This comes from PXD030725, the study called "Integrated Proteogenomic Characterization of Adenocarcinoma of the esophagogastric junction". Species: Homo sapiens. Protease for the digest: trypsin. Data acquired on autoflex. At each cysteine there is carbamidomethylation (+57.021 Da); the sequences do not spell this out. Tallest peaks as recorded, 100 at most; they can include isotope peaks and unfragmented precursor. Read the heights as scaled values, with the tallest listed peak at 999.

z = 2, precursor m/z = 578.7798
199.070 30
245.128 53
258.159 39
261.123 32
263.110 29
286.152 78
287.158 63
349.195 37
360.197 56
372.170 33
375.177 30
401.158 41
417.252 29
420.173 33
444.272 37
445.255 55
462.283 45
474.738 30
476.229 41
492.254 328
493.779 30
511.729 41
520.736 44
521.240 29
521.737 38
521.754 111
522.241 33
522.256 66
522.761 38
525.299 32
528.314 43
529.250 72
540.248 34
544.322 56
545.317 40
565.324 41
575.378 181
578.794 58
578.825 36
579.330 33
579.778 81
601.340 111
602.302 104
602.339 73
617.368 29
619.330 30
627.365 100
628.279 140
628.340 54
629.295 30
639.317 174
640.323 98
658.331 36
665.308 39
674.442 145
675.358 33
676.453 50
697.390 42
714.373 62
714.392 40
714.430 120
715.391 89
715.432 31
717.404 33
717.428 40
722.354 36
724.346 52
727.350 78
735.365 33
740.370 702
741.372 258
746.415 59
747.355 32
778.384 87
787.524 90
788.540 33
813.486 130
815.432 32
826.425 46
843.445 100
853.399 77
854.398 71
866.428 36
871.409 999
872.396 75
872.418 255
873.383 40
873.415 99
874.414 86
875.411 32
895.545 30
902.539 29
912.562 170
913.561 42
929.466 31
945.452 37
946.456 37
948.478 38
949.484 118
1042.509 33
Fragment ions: y7 = 871.409, y6 = 740.370, y4 = 492.254, y6 13C = 741.372, y7 13C = 872.418, y5 = 639.317, y7 13C2 = 873.415, y5 13C = 640.323, y7 13C3 = 874.414, b2 = 286.152, y7-H2O = 853.399, y8++ = 529.250, y7-H2O 13C = 854.398, y8-NH3++ = 520.736, a2 = 258.159, b5 = 665.308, y8-NH3++ 13C2 = 521.737, y6-H2O = 722.354, y8-NH3++ 13C3 = 522.241, y8-NH3++ 13C = 521.240
Leading candidate: VWMTFPYGR [very high, 99%]
Error: -7.3 ppm; Species: Homo sapiens; Measured neutral mass: 1155.545 Da; Order not shown by the fragments: P6-R9